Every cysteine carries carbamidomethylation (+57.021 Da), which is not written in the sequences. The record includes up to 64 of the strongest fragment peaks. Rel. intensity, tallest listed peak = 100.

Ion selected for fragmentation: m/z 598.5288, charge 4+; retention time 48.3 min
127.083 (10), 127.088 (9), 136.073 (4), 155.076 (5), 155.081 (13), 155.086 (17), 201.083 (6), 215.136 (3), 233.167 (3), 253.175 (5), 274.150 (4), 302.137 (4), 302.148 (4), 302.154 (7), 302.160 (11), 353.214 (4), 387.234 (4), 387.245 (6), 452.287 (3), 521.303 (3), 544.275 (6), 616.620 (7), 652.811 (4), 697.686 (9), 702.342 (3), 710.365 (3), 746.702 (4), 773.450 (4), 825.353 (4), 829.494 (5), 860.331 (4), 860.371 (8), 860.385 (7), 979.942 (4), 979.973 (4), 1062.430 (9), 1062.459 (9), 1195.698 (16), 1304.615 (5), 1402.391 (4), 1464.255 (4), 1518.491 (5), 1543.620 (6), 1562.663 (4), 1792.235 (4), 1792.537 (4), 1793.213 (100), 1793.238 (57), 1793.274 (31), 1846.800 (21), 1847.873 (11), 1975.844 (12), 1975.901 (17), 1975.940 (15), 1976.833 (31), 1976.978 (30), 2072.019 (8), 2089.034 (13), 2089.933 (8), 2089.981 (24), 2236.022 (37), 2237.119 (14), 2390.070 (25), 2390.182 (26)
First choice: GPFLEASKEQIEAMSSHEEGSK
Confidence in the match: 0.90
PTMs: none
Calculated mass: 2390.1060 Da
Error: -8.3 ppm
Cleavages seen: 6 of 21
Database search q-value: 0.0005
From protein: Vicilin Pis v 3.0101 (LOC107931543, A0ABM2Z6I7)
Location: 313-334
Order not fixed by the main ion series: G1-P2, L4-E5, A6-S7, K8-E12, A13-M14, S15-K22
Matched peaks: 860.371 y8, 1062.459 y10, 1847.873 y17, 616.620 y17^3, 2089.981 y19, 155.081 b2, 302.148 b3, 544.275 b5, 702.342 b7, 979.942 y18-18^2, 127.088 a2, 274.150 a3

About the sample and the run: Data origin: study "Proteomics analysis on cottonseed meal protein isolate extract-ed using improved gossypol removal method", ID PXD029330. The origin of the sample is Gossypium hirsutum. Conditions of this sample: material: cottonseed meal protein isolate; treatment: gossypol removal (phosphoric acid in ethanol). Enzyme used for proteolysis: trypsin. Instrument of acquisition: TripleTOF 6600.